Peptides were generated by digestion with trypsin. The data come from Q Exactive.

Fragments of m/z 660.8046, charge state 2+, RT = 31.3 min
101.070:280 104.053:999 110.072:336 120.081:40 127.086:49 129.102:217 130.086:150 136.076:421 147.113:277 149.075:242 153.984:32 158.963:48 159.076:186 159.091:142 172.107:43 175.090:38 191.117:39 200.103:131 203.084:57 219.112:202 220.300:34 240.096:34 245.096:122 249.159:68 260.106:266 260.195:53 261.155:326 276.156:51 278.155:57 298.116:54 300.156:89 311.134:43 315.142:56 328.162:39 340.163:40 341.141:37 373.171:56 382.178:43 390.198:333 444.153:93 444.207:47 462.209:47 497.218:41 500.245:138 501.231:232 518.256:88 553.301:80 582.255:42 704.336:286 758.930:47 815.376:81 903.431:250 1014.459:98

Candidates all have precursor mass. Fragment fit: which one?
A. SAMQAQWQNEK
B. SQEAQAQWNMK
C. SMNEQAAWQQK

A. Tally of matched b and y ions: 7 for A, 2 for B and 1 for C.

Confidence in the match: very high
Peaks accounted for:
- 101.070: Imm-Q
- 104.053: Imm-M
- 129.102: y1-H2O
- 130.086: y1-NH3
- 147.113: y1
- 159.076: b2
- 159.091: Imm-W
- 172.107: int(QA-CO)
- 175.090: int(AM-CO)
- 200.103: int(QA)
- 203.084: int(AM)
- 260.106: int(MQ)
- 276.156: y2
- 315.142: int(QW)
- 328.162: int(QAQ)
- 373.171: y3-NH3
- 390.198: y3
- 500.245: y4-H2O
- 501.231: y4-NH3
- 518.256: y4
- 704.336: y5
- 815.376: y6-NH3
- 903.431: y7
- 1014.459: y8-NH3